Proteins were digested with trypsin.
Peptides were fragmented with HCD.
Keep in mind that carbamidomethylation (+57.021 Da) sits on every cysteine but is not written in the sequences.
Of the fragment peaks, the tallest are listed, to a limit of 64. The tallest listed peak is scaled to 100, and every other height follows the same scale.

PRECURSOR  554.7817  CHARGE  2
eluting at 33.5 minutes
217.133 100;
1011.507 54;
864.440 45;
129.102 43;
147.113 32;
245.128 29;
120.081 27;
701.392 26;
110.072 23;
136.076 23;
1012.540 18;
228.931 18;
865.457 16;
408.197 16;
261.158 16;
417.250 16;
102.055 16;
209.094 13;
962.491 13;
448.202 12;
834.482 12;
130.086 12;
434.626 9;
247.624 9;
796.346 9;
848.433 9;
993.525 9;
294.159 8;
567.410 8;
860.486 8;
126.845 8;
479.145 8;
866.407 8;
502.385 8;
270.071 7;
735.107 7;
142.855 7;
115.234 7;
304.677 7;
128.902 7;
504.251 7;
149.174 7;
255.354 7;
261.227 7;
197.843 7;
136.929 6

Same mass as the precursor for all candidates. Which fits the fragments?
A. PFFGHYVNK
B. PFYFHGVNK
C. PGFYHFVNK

Answer: B, PFYFHGVNK.

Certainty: 99%
Marked peaks: 110.072 (imm H), 120.081 (imm F), 129.102 (y1-H2O), 130.086 (y1-NH3), 136.076 (imm Y), 147.113 (y1), 217.133 (a2), 245.128 (b2), 261.158 (y2), 294.159 (int(HGV)), 408.197 (b3), 417.250 (y4), 448.202 (int(YFH)), 864.440 (y7), 1011.507 (y8)